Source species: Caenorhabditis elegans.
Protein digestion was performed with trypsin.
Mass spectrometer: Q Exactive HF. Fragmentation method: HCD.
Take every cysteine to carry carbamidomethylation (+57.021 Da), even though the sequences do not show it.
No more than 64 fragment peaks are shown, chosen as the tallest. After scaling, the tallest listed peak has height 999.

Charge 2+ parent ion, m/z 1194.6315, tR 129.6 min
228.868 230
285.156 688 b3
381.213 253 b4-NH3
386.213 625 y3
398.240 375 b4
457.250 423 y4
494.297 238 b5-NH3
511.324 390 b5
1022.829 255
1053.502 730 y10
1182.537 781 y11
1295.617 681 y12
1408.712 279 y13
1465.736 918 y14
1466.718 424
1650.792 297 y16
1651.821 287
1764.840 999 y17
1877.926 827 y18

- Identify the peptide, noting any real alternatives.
  GLNLLINNAGLIESYGTTSAPNR (0.99)

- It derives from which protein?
  NAD(P)-binding protein (dhs-12, G5EG13), residues 83 to 105.